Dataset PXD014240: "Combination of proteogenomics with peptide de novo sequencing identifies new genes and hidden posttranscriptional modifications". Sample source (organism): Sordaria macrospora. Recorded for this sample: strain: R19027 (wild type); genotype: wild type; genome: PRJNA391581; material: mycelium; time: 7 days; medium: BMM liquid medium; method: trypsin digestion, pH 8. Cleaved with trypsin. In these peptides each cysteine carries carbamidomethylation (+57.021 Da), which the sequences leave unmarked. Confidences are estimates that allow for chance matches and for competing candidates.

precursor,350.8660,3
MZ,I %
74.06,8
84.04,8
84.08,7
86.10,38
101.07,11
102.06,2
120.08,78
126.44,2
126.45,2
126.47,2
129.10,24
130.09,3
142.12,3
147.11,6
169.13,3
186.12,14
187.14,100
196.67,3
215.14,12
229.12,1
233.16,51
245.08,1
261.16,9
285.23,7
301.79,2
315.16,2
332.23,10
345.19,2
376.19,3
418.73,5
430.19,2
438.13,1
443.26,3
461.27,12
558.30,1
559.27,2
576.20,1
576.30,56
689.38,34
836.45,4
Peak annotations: 147.11 [y1]; 332.23 [y3]; 461.27 [y4]; 576.30 [y5]; 689.38 [y6]; 345.19 [y6^2+]; 836.45 [y7]; 418.73 [y7^2+]; 215.14 [b2]; 129.10 [y1-18]; 130.09 [y1-17]; 443.26 [y4-18]; 559.27 [y5-17]; 187.14 [a2]; 186.12 [internal GK]; 229.12 [internal LD]; 233.16 [internal LF-28]; 261.16 [internal LF]; 315.16 [internal EGK]; 376.19 [internal FLD]; 430.19 [internal DEGK]; 84.04 [Imm-E-18]; 84.08 [Imm-K-17]; 86.10 [Imm-L/I]; 102.06 [Imm-E]; 120.08 [Imm-F]
Interpretation: TLFLDEGKK
Match confidence: firm, 99%
Alternatives: -
Mods: none
Formula: C48H79N11O15
Organism: Sordaria macrospora
Precursor neutral mass: 1049.576 Da
Cleavage: one end was not made by the enzyme
Order not fixed by the main ion series: T1-L2, G7-K8